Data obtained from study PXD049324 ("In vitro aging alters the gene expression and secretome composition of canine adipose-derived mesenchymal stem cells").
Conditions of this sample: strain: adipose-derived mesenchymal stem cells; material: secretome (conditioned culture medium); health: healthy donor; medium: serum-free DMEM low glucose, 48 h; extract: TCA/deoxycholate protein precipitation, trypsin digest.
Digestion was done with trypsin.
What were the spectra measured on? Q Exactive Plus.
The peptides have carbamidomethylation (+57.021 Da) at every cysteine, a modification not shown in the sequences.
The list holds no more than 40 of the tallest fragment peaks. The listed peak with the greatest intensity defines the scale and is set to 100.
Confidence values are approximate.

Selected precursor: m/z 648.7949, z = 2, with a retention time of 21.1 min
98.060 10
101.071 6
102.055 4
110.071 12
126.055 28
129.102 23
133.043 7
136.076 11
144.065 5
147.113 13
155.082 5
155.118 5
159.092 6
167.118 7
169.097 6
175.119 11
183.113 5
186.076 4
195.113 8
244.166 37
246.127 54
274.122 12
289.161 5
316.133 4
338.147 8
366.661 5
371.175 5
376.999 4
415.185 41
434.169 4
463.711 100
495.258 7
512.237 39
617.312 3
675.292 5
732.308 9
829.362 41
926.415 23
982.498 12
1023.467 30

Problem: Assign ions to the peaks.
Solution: 175.119 [y1] | 289.161 [y3] | 675.292 [y6] | 338.147 [y6++] | 732.308 [y7] | 366.661 [y7++] | 829.362 [y8] | 415.185 [y8++] | 926.415 [y9] | 463.711 [y9++] | 1023.467 [y10] | 512.237 [y10++] | 274.122 [b2] | 371.175 [b3] | 133.043 [a1] | 246.127 [a2] | 155.082 [PG internal] | 167.118 [PP-CO internal] | 195.113 [PP internal] | 102.055 [immonium E]

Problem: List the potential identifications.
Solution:
* CLPPPGPCEGGR (almost certain)